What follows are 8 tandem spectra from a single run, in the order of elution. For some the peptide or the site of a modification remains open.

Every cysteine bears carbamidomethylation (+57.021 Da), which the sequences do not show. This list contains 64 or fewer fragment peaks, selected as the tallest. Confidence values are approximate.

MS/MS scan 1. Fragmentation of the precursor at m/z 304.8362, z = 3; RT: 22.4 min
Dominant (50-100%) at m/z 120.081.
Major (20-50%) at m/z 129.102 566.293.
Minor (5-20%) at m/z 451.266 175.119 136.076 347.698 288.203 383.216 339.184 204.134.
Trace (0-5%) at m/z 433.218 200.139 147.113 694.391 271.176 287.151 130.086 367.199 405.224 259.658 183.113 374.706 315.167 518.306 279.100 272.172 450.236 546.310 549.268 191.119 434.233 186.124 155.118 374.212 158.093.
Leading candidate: FRD(+14.02)LYGK, fair, 70%; else FR(+14.02)DLYGK, speculative, 5%
Same sequence; the site is what is uncertain.
Annotation under the best match:
mz,ion
147.113,y1+
204.134,y2+
367.199,y3+
383.216,y6++
433.218,b3+
129.102,y1-H2O+
130.086,y1-NH3+
186.124,y2-H2O+
374.212,y6-H2O++
374.706,y6-NH3++
287.151,b2-NH3+
405.224,a3+
120.081,F immonium
136.076,Y immonium

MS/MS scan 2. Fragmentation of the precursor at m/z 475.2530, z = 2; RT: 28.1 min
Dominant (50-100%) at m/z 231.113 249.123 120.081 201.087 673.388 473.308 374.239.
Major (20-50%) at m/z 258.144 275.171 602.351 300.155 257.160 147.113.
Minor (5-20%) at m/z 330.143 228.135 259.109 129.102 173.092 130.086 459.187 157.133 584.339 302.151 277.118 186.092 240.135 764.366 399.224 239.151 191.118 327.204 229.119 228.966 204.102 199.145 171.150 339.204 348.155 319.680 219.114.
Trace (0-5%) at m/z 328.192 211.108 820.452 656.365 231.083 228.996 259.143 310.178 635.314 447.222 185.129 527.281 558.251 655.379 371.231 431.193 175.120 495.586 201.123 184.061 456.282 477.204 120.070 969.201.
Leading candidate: no confident match

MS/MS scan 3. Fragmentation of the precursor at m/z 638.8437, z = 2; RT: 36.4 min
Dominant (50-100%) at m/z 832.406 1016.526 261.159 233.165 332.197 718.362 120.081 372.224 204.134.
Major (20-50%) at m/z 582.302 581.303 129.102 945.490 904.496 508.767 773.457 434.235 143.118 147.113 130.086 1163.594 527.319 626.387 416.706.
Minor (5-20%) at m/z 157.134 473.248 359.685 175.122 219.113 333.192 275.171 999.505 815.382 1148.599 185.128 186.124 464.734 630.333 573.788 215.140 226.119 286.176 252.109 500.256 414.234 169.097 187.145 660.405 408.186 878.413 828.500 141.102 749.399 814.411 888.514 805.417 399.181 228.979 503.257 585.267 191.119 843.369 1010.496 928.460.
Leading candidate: IFAINHFTGSR(+14.02), tentative, 55%
Annotation:
mz,ion
333.192,y3+
434.235,y4+
581.303,y5+
718.362,y6+
359.685,y6++
832.406,y7+
416.706,y7++
945.490,y8+
473.248,y8++
1016.526,y9+
508.767,y9++
1163.594,y10+
582.302,y10++
261.159,b2+
332.197,b3+
815.382,y7-NH3+
928.460,y8-NH3+
464.734,y8-NH3++
999.505,y9-NH3+
500.256,y9-NH3++
573.788,y10-NH3++
233.165,a2+
630.333,p-NH3++
157.134,internal AI-CO
185.128,internal AI
191.119,internal FA-CO
219.113,internal FA
252.109,internal NH
120.081,F immonium

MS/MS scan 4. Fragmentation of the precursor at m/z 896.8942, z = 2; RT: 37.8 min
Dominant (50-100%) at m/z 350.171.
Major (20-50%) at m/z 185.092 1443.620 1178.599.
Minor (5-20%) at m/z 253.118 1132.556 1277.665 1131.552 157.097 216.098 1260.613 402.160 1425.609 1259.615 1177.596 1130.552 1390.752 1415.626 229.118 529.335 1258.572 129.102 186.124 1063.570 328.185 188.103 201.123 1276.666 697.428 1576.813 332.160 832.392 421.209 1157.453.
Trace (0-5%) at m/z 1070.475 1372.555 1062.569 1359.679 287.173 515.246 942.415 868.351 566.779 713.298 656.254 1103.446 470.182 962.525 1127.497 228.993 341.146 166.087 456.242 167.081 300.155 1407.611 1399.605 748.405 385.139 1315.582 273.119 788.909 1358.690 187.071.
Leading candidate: GKTPGGEEGEGAGMGGAPSF, firm, 99%
Mods: none; Chemical formula: C74H113N21O29S; Monoisotopic mass: 1791.7734 Da; Mass error: +0.3 ppm; Intensity explained: 36%; Bond coverage: 9 of 19; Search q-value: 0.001
Annotation:
mz,ion
166.087,y1+
253.118,y2+
350.171,y3+
421.209,y4+
186.124,b2+
287.173,b3+
942.415,b10+
1070.475,b12+
1127.497,b13+
1443.620,b17+
332.160,y3-H2O+
1425.609,b17-H2O+
1415.626,a17+
341.146,internal PGGE

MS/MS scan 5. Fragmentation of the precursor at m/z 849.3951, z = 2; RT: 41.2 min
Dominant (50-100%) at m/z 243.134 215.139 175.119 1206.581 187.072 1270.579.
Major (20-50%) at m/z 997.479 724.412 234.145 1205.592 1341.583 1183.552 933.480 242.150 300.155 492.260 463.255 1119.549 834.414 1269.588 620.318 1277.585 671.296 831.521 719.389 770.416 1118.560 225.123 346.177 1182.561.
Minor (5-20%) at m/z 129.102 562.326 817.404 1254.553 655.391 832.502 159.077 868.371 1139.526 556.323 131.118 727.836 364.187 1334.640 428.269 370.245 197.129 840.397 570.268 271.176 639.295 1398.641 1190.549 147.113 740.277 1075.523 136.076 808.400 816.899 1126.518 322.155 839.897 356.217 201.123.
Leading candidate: GELQSGQ(+0.98)YDVQGLM(+15.99)R, firm, 98%
Mods: deamidation on Q7 and oxidation on M14; Chemical formula: C70H112N20O27S; Monoisotopic mass: 1696.7727 Da; Mass error: +1.8 ppm; Intensity explained: 42%; Bond coverage: 12 of 14; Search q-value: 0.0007
Annotation:
mz,ion
175.119,y1+
322.155,y2+
492.260,y4+
620.318,y5+
719.389,y6+
834.414,y7+
997.479,y8+
1126.518,y9+
1183.552,y10+
1270.579,y11+
1398.641,y12+
187.072,b2+
300.155,b3+
556.323,y5-CH4SO+
655.391,y6-CH4SO+
770.416,y7-CH4SO+
933.480,y8-CH4SO+
1119.549,y10-CH4SO+
1206.581,y11-CH4SO+
1334.640,y12-CH4SO+
159.077,a2+
840.397,p-H2O++
136.076,Y immonium

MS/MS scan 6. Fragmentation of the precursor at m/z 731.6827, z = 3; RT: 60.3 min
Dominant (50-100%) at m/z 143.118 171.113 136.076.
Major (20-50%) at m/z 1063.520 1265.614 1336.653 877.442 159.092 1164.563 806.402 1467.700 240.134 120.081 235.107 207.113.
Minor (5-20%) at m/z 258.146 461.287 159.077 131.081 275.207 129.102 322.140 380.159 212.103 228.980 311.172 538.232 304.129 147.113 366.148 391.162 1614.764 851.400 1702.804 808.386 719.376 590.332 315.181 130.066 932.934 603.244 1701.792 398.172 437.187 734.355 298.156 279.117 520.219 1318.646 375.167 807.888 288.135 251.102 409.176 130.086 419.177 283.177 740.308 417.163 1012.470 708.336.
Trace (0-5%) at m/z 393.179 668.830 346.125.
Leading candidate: no confident match

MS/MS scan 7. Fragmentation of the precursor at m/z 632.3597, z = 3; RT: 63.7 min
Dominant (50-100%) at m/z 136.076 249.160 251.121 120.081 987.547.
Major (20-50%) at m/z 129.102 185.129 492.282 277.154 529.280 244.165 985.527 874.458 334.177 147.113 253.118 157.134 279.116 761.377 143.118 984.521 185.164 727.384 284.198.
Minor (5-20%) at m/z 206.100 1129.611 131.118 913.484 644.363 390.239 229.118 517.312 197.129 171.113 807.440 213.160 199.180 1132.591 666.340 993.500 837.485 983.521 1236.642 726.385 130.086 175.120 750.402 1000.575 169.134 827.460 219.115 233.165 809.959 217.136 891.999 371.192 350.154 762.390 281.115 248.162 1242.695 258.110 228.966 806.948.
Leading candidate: IYGIIVDKEVVHPGMPK, good, 90%
Mods: none; Chemical formula: C88H143N21O23S; Monoisotopic mass: 1894.0386 Da; Mass error: +9.8 ppm; Intensity explained: 33%; Bond coverage: 7 of 16; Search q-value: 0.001
Annotation:
mz,ion
147.113,y1+
244.165,y2+
529.280,y5+
666.340,y6+
1236.642,y11+
809.959,y15++
277.154,b2+
334.177,b3+
129.102,y1-H2O+
130.086,y1-NH3+
249.160,a2+
284.198,internal GII
136.076,Y immonium

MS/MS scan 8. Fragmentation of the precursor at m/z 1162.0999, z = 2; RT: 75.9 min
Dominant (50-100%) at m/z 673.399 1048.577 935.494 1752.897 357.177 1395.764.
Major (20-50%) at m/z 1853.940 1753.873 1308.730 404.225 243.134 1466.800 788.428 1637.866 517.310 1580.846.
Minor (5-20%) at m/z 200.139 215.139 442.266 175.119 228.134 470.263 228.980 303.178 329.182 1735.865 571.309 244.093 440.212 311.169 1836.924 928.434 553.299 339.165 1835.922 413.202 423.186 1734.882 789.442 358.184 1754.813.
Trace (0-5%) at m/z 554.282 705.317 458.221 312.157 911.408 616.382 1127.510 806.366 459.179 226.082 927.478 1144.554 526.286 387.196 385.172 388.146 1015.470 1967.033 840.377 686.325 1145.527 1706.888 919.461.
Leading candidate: LENLTN(+0.98)GNASFIIFDGVITQR, firm, 99%
Mods: deamidation on N6; Chemical formula: C103H163N27O34; Monoisotopic mass: 2322.1856 Da; Mass error: -0.1 ppm; Intensity explained: 87%; Bond coverage: 18 of 20; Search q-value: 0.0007
Annotation:
mz,ion
175.119,y1+
303.178,y2+
404.225,y3+
517.310,y4+
616.382,y5+
673.399,y6+
788.428,y7+
935.494,y8+
1048.577,y9+
1308.730,y11+
1395.764,y12+
1466.800,y13+
1580.846,y14+
1637.866,y15+
1752.897,y16+
1853.940,y17+
927.478,y17++
1967.033,y18+
243.134,b2+
357.177,b3+
470.263,b4+
571.309,b5+
928.434,b9+
1015.470,b10+
387.196,y3-NH3+
1734.882,y16-H2O+
1735.865,y16-NH3+
1835.922,y17-H2O+
1836.924,y17-NH3+
339.165,b3-H2O+
553.299,b5-H2O+
554.282,b5-NH3+
840.377,b8-NH3+
911.408,b9-NH3+
215.139,a2+
329.182,a3+
442.266,a4+
200.139,internal NL-CO
226.082,internal EN-H2O
228.134,internal NL
244.093,internal EN
388.146,internal TN(+0.98)GN

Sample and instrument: The sample: organism: Metallosphaera javensis; material: whole cells; treatment: none (host monoculture). enzyme=trypsin. Data were collected with HCD fragmentation on Orbitrap Exploris 480.